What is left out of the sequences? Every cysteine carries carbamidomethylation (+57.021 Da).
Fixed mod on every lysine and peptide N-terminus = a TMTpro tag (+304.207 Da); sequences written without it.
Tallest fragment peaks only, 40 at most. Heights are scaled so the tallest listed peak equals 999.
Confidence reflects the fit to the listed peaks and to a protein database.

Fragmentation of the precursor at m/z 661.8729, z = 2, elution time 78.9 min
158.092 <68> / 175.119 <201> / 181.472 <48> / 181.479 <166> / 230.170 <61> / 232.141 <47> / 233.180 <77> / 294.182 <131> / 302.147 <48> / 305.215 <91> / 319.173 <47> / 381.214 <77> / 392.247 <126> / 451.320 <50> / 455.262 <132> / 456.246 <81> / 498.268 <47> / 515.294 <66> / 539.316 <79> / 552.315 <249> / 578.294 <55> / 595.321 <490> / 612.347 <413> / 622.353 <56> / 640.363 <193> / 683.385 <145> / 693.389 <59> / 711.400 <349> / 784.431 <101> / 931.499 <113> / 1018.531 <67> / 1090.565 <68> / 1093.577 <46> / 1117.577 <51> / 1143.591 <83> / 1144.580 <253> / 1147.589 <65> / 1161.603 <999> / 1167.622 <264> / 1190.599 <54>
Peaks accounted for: 175.119 -> y1 +R, 232.141 -> y2 +G, 319.173 -> y3 +S, 515.294 -> y5 +PV, 612.347 -> y6 +P, 683.385 -> y7 +A, 784.431 -> y8 +T, 931.499 -> y9 +F, 392.247 -> b1 +S, 539.316 -> b2 +F, 640.363 -> b3 +T, 711.400 -> b4 +A, 158.092 -> y1-NH3, 302.147 -> y3-NH3, 498.268 -> y5-NH3, 595.321 -> y6-NH3, 622.353 -> b3-H2O, 693.389 -> b4-H2O, 294.182 -> internal PPV, 381.214 -> internal PPVS, 305.215 -> tag ion
Sequence: SFTAPPVSGR, probability 0.99
Calculated monoisotopic mass: 1321.7315 Da
Share of listed intensity explained: 51%
Bonds covered: 8 of 9

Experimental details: Species in the dataset: Homo sapiens and Mus musculus. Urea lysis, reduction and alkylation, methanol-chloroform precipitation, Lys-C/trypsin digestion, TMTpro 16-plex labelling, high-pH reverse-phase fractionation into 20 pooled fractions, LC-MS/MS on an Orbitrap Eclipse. Experimental condition: run type: fraction series; material: hippocampus; tmt channels: wild type and Crbn knockout mice (4 each); fraction: 14. enzyme=trypsin. Measured on Orbitrap Eclipse (HCD).